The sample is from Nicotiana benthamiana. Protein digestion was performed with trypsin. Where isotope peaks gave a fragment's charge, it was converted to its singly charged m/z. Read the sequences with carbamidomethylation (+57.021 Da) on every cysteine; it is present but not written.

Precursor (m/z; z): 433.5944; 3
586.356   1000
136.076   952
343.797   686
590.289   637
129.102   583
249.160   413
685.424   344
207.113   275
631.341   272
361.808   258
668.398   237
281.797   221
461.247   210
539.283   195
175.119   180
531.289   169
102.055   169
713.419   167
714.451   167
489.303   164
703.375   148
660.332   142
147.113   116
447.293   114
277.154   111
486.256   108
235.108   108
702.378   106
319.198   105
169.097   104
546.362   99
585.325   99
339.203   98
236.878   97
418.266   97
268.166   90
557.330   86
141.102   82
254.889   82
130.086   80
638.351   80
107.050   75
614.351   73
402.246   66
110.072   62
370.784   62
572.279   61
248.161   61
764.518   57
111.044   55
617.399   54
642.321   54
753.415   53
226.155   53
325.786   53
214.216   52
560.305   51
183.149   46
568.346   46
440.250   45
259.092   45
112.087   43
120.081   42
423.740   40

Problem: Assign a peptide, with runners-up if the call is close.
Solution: KVKEEVPAVATK
Conf.: confident

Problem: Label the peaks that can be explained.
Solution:
immonium E: 102.055
y1-H2O+: 129.102
y1-NH3+: 130.086
y1+: 147.113
y2+: 248.161
internal-VPA: 268.166
y3+: 319.198
internal-PAVA: 339.203
y4+: 418.266
internal-PAVAT: 440.250
internal-VKEE: 486.256
y5+: 489.303
y6-H2O+: 568.346
y6+: 586.356
b5+: 614.351
y7-NH3+: 668.398
y7+: 685.424
b6+: 713.419

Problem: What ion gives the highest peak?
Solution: m/z 586.356 corresponds to y6+, i.e. the last 6 residues (PAVATK), charge 1+.

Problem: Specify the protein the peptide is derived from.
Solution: Protein BOBBER 1-like (LOC104210799, A0A1U7V755, Nicotiana sylvestris), residues 97 to 108; it is shared, with other genes numbering 1.

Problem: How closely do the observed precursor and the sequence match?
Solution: Error +0.6 ppm vs. calculated m/z 433.5941.